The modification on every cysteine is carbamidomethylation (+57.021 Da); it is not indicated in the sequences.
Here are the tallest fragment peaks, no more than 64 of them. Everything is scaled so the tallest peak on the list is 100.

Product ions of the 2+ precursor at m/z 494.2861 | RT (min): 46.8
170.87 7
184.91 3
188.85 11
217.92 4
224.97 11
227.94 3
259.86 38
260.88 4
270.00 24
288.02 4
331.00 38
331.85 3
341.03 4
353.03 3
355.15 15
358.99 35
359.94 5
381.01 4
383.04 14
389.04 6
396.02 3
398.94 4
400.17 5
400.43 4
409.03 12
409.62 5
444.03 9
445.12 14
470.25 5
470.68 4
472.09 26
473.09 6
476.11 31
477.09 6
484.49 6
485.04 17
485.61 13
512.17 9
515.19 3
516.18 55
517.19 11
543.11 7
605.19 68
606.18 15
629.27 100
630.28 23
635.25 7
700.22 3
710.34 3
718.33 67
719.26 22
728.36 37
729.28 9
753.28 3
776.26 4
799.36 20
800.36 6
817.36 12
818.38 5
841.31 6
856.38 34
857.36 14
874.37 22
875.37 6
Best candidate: MGAVLANIAK
ID confidence: confident
PTMs: none; Elemental formula: C43H78N12O12S; Intensity explained: 55%; Bond coverage: 9 of 9
Peak identities:
170.87 7 b2-H2O
184.91 3 ?
188.85 11 b2
217.92 4 y2
224.97 11 ?
227.94 3 ?
259.86 38 b3
260.88 4 ?
270.00 24 ?
288.02 4 ?
331.00 38 y3
331.85 3 ?
341.03 4 b4-H2O
353.03 3 ?
355.15 15 ?
358.99 35 b4
359.94 5 b4 13C
381.01 4 ?
383.04 14 ?
389.04 6 ?
396.02 3 ?
398.94 4 ?
400.17 5 y8²⁺
400.43 4 ?
409.03 12 ?
409.62 5 ?
444.03 9 ?
445.12 14 y4
470.25 5 ?
470.68 4 ?
472.09 26 b5
473.09 6 b5 13C
476.11 31 ?
477.09 6 ?
484.49 6 ?
485.04 17 prec-H2O²⁺
485.61 13 ?
512.17 9 ?
515.19 3 a6
516.18 55 y5
517.19 11 y5 13C
543.11 7 b6
605.19 68 ?
606.18 15 ?
629.27 100 y6
630.28 23 y6 13C
635.25 7 ?
700.22 3 ?
710.34 3 y7-H2O
718.33 67 ?
719.26 22 ?
728.36 37 y7
729.28 9 y7 13C
753.28 3 b8-NH3
776.26 4 ?
799.36 20 y8
800.36 6 y8 13C
817.36 12 ?
818.38 5 ?
841.31 6 b9
856.38 34 y9
857.36 14 y9 13C
874.37 22 ?
875.37 6 ?

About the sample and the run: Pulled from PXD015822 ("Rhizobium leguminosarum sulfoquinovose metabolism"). Organism(s): Rhizobium cf. leguminosarum. Recorded for this sample: material: whole cell lysate; treatment: sulfoquinovose. The protease used was trypsin. Instrument: LTQ Orbitrap Elite (fragmentation by CID). Fragment tolerance: 0.5 m/z.